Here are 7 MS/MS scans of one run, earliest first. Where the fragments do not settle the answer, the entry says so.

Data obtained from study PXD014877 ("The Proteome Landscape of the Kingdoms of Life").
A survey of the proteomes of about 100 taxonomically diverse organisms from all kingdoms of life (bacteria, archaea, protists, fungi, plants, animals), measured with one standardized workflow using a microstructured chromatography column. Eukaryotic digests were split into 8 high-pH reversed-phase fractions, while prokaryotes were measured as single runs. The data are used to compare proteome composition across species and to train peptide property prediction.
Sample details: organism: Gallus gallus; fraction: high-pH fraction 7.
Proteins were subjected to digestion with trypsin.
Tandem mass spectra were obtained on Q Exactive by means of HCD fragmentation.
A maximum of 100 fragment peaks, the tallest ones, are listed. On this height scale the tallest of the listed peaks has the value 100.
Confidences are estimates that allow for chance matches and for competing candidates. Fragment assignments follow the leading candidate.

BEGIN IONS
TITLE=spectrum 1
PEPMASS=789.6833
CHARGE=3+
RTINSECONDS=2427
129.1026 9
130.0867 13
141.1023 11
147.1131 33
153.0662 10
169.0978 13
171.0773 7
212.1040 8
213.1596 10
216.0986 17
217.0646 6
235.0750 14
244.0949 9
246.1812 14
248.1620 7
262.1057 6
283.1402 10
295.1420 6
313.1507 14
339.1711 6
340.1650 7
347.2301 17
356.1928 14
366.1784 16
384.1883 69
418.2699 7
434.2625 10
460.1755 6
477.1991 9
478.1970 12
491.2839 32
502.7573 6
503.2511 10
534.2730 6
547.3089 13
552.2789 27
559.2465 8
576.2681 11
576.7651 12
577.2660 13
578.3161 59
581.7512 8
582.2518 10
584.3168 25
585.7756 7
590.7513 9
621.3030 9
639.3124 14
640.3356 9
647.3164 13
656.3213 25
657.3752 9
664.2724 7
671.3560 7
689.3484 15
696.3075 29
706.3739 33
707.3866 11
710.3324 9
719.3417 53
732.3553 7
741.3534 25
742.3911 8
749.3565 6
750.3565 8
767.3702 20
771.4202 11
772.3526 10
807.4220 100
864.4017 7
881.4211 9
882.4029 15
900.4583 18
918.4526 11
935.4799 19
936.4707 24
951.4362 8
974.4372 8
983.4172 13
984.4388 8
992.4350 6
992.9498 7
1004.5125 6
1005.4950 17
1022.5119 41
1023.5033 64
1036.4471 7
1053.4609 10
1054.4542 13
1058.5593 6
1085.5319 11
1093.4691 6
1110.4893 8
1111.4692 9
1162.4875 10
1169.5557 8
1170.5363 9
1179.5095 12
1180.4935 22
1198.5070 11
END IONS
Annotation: 129.10 -> y(1)-18, 130.09 -> y(1)-17, 141.10 -> a(2), 147.11 -> y(1), 169.10 -> b(2), 212.10 -> int. PN, 216.10 -> int. NT, 217.06 -> int. SM(ox)-18, 235.08 -> int. SM(ox), 244.09 -> int. GAN(deam), 246.18 -> y(2), 283.14 -> b(3), 295.14 -> int. PNT-18, 313.15 -> int. PNT, 347.23 -> y(3), 356.19 -> a(4), 366.18 -> b(4)-18, 384.19 -> b(4), 434.26 -> y(4), 491.28 -> y(5), 502.76 -> y(10)-18^2+, 503.25 -> y(10)-17^2+, 534.27 -> b(6)-18, 552.28 -> b(6), 576.27 -> y(11)-18^2+, 576.77 -> y(11)-17^2+, 577.27 -> y(11)-17^2+ M+1, 578.32 -> y(6), 621.30 -> b(7)-18, 639.31 -> b(7), 689.35 -> y(7)-17, 706.37 -> y(7), 749.36 -> b(9)-18, 767.37 -> b(9), 807.42 -> y(8), 882.40 -> b(10), 918.45 -> y(9)-17, 935.48 -> y(9), 992.44 -> y(21)^2+, 1004.51 -> y(10)-18, 1005.50 -> y(10)-17, 1022.51 -> y(10), 1054.45 -> b(12), 1111.47 -> b(13), 1169.56 -> y(11), 1180.49 -> b(14)-18, 1198.51 -> b(14)
Possible identities: {"APNTPASGAN(deam)GDGSM(ox)SQTQSGSTVK": 0.90, "APNTPASGANGDGSM(ox)SQ(deam)TQSGSTVK": 0.05}
These differ only in where the modification sits.
Error: -0.5 ppm
Share of listed intensity explained: 57%
Precursor neutral mass: 2366.028 Da

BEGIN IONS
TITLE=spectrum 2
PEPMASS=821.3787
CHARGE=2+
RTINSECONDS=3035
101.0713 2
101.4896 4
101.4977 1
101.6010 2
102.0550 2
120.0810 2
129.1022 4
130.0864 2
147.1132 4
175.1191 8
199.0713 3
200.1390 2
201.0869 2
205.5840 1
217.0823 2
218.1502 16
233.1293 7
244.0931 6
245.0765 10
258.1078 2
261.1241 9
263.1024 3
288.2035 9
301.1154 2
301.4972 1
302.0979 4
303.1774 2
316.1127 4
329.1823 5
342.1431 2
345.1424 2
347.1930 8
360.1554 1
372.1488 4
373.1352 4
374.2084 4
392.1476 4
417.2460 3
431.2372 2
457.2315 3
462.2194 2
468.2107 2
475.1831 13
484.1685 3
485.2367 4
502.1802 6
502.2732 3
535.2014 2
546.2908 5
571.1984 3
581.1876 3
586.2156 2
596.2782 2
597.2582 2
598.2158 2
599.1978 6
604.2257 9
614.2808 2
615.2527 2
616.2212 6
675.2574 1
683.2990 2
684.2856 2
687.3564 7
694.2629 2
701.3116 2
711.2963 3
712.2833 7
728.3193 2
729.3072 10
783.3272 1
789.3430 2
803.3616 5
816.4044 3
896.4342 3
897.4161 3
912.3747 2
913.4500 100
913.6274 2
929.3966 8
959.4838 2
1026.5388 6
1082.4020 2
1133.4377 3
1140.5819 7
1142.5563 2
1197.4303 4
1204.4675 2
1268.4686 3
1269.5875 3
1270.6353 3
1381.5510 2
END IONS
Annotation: 101.07 -> immonium Q, 102.06 -> immonium E, 175.12 -> y(1), 201.09 -> int. AE, 217.08 -> a(2), 244.09 -> int. EN, 245.08 -> b(2), 258.11 -> int. EGA, 302.10 -> b(3), 303.18 -> y(2), 345.14 -> a(4), 373.14 -> b(4), 431.24 -> y(3), 457.23 -> y(8)^2+, 484.17 -> b(5)-18, 502.18 -> b(5), 502.27 -> y(4), 598.22 -> b(6)-18, 599.20 -> b(6)-17, 616.22 -> b(6), 687.36 -> y(6), 701.31 -> a(7), 711.30 -> b(7)-18, 712.28 -> b(7)-17, 729.31 -> b(7), 816.40 -> y(7), 896.43 -> y(8)-17, 913.45 -> y(8), 1026.54 -> y(9), 1140.58 -> y(10)
Possible identities: {"N(deam)EGAENIPEGQAQQR": 0.98}
Error: +2.3 ppm
Share of listed intensity explained: 51%
Precursor neutral mass: 1640.743 Da

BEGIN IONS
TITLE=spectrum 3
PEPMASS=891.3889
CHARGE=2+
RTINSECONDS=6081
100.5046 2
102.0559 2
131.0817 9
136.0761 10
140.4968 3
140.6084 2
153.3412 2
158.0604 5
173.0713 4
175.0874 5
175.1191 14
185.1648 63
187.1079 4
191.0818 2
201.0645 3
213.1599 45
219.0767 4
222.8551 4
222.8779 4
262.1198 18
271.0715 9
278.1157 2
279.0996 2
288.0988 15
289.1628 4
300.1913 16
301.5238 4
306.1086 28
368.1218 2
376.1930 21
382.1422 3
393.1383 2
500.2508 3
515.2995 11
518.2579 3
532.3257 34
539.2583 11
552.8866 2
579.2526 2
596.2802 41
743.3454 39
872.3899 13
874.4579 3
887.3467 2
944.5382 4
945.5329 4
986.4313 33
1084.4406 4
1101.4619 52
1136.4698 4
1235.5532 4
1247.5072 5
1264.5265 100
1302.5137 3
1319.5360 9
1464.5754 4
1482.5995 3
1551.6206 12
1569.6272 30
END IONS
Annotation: 102.06 -> immonium E, 136.08 -> immonium Y, 175.12 -> y(1), 185.16 -> a(2), 187.11 -> int. VS, 213.16 -> b(2), 278.12 -> int. SW(diox)-28, 279.10 -> int. YD, 288.10 -> int. SW(diox)-18, 289.16 -> y(2), 300.19 -> b(3), 306.11 -> int. SW(diox), 376.19 -> y(3), 382.14 -> int. W(diox)Y, 393.14 -> int. YDN, 500.25 -> b(4)-18, 518.26 -> b(4), 539.26 -> y(4), 579.25 -> y(5)-17, 596.28 -> y(5), 743.35 -> y(6), 872.39 -> y(7), 986.43 -> y(8), 1084.44 -> y(9)-17, 1101.46 -> y(9), 1247.51 -> y(10)-17, 1264.53 -> y(10), 1464.58 -> y(11)-18, 1482.60 -> y(11), 1551.62 -> y(12)-18, 1569.63 -> y(12)
Possible identities: {"LVSW(diox)YDNEFGYSNR": 0.90}
Error: -3.4 ppm
Share of listed intensity explained: 78%
Precursor neutral mass: 1780.763 Da

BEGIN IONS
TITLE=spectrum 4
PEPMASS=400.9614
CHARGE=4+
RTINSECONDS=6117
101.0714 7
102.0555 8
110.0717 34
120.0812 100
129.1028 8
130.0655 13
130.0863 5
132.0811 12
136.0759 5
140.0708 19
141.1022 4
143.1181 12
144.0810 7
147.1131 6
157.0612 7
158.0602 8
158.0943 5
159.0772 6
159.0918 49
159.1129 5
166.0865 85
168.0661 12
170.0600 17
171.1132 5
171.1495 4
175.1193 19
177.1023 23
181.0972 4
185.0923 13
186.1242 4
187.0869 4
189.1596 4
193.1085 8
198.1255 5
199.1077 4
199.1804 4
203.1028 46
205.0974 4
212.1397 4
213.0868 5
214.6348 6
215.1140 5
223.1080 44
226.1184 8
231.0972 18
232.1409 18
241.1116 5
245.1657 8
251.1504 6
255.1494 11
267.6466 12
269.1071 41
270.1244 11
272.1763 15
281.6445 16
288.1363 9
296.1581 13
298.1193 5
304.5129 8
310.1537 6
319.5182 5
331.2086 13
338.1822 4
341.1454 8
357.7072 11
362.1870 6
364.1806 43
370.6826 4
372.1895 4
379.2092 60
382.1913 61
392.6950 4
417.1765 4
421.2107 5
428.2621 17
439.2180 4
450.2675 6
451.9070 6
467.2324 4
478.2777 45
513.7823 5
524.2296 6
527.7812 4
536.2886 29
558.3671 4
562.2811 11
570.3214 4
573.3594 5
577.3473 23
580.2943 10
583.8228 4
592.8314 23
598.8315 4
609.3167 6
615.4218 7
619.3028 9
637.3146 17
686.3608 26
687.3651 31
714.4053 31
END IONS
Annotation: 102.06 -> immonium E, 110.07 -> immonium H, 120.08 -> immonium F, 158.09 -> y(1)-17, 159.09 -> immonium W, 175.12 -> y(1), 203.10 -> a(2), 213.09 -> b(2)-18, 215.11 -> y(2)-17, 231.10 -> b(2), 232.14 -> y(2), 319.52 -> y(8)^3+, 357.71 -> y(6)^2+, 362.19 -> y(3)-17, 379.21 -> y(3), 417.18 -> b(3), 450.27 -> y(7)^2+, 478.28 -> y(4), 527.78 -> y(9)-17^2+, 536.29 -> y(9)^2+, 562.28 -> b(9)^2+, 577.35 -> y(5), 583.82 -> y(10)-18^2+, 592.83 -> y(10)^2+, 714.41 -> y(6)
Possible identities: {"TEWLDGK(cam)HVVFGR": 0.70, "TEWLD(cam)GKHVVFGR": 0.05}
These differ only in where the modification sits.
Precursor neutral mass: 1599.816 Da

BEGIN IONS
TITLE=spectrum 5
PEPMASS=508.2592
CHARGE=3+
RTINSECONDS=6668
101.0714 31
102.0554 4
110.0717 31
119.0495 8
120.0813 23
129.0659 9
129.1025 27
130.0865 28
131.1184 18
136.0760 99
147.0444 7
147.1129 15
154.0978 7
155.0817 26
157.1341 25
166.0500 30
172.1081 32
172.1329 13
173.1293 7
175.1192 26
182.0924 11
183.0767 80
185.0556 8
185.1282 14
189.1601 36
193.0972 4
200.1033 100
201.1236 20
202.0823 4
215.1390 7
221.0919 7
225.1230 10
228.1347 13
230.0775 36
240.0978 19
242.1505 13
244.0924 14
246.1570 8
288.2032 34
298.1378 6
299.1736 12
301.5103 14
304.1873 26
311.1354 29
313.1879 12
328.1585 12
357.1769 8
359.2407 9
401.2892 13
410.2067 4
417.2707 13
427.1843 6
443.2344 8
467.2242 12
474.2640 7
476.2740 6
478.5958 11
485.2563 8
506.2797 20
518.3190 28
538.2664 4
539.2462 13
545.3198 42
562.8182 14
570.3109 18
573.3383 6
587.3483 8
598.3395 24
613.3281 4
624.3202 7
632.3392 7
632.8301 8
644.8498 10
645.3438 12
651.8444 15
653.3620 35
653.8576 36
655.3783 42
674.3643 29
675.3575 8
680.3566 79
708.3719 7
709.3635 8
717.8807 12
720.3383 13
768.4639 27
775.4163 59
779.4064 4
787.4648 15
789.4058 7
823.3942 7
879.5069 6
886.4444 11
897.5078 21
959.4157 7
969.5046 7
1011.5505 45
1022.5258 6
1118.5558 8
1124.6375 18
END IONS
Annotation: 110.07 -> immonium H, 136.08 -> immonium Y, 175.12 -> y(1), 193.10 -> a(2), 221.09 -> b(2), 288.20 -> y(2), 401.29 -> y(3), 570.31 -> y(10)^2+, 573.34 -> y(5), 651.84 -> y(11)^2+, 680.36 -> y(12)^2+
Possible identities: {"YGYTH(cam)LSAGDLLR": 0.55, "YGYTHLSAGD(cam)LLR": 0.15}
These differ only in where the modification sits.
Precursor neutral mass: 1521.756 Da

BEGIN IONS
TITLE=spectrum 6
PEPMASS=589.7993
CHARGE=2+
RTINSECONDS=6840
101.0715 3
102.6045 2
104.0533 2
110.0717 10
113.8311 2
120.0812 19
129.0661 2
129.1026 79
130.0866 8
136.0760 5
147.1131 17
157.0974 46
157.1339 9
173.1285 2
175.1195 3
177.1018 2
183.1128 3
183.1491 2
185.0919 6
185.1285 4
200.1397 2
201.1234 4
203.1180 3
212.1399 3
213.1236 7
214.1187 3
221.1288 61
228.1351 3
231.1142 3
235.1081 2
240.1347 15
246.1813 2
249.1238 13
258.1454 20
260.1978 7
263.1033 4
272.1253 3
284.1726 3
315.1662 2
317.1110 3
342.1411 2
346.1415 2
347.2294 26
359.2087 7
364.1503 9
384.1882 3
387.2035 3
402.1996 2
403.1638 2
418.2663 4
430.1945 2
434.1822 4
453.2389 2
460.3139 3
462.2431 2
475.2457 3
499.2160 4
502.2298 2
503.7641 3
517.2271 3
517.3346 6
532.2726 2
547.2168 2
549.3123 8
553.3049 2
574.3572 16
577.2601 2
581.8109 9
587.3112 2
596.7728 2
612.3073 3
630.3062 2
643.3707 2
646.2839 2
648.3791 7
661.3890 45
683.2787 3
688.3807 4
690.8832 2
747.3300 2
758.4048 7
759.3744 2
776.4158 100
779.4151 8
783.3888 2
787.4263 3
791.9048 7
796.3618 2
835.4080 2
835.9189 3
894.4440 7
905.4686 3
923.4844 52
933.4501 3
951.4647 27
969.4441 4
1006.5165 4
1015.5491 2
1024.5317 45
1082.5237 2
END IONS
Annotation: 101.07 -> a(2), 104.05 -> immonium M, 129.07 -> b(2), 129.10 -> y(1)-18, 130.09 -> y(1)-17, 147.11 -> y(1), 200.14 -> a(3), 228.14 -> b(3), 246.18 -> y(2), 347.23 -> y(3), 418.27 -> y(4), 549.31 -> y(5), 648.38 -> y(6), 779.42 -> y(7), 894.44 -> y(8), 933.45 -> y(9)-18, 951.46 -> y(9)
Possible identities: {"AGVGDMVMATVK": 0.90}
Error: +0.5 ppm
Share of listed intensity explained: 24%
Precursor neutral mass: 1177.584 Da

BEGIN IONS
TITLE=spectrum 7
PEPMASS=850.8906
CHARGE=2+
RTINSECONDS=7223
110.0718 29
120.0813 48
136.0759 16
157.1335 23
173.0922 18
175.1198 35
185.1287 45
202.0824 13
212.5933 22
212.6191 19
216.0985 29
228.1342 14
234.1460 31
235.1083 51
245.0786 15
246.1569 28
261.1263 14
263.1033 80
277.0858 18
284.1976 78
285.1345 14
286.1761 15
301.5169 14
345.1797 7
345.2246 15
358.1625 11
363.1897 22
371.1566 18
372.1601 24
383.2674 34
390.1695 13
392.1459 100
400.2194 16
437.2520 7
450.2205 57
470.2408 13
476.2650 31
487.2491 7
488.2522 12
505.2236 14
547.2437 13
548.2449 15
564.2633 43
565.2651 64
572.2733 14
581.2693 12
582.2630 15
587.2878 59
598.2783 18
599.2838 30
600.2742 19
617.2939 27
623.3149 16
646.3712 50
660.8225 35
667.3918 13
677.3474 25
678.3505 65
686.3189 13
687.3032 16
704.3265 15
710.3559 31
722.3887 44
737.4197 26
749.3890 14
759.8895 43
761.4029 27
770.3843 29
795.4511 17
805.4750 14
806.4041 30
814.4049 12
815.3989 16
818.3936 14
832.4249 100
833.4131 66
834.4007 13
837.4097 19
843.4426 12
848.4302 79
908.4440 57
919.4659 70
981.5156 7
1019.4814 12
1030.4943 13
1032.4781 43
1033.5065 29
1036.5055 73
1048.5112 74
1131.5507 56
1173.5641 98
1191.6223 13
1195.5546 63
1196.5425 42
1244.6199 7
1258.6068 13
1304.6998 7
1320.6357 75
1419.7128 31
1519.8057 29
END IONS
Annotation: 120.08 -> immonium F, 175.12 -> y(1), 235.11 -> a(2), 246.16 -> y(2), 263.10 -> b(2), 345.22 -> y(3), 358.16 -> int. DEI, 372.16 -> int. EIM(ox)-18, 390.17 -> int. EIM(ox), 392.15 -> b(3), 476.27 -> y(4), 598.28 -> y(11)^2+, 646.37 -> y(6), 761.40 -> y(7), 818.39 -> p-64^2+, 848.43 -> y(8), 919.47 -> y(9), 1030.49 -> y(10)-18, 1048.51 -> y(10), 1131.55 -> y(11)-64, 1195.55 -> y(11)
Possible identities: {"FDEIM(ox)EASDGIMVAR with an M+1 precursor": 0.99}
Share of listed intensity explained: 29%
Precursor neutral mass: 1699.767 Da (M+1 peak)